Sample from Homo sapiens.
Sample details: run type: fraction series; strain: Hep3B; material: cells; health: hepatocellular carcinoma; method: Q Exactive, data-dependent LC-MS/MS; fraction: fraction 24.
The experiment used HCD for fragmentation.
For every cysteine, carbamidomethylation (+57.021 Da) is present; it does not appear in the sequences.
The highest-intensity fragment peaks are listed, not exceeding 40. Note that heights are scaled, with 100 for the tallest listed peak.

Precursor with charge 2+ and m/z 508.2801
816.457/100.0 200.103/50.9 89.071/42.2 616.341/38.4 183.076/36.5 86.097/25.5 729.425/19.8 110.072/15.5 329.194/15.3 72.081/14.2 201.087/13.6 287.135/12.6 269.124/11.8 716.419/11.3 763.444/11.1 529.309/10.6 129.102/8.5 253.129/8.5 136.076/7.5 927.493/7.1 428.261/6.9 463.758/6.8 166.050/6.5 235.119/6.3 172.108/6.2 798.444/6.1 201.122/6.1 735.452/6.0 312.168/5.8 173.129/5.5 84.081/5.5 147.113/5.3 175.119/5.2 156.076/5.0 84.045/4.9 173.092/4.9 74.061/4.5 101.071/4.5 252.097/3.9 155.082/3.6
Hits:
#1 AQSLSTVGPR, 99%
Molecular formula: C42H74N14O15; Intensity explained: 72%; Backbone bonds with an ion: 7 of 9; Order taken from the database: A1-Q2, G8-P9
Annotation:
mz,ion
175.119,y1
329.194,y3
428.261,y4
529.309,y5
616.341,y6
729.425,y7
816.457,y8
200.103,b2
287.135,b3
312.168,y3-17
798.444,y8-18
927.493,y9-17
463.758,y9-18^2
183.076,b2-17
269.124,b3-18
172.108,a2
155.082,int(GP)
173.129,int(SL-28)
201.122,int(SL)
72.081,V immonium
74.061,T immonium
84.045,Q-17 immonium
86.097,L/I immonium
101.071,Q immonium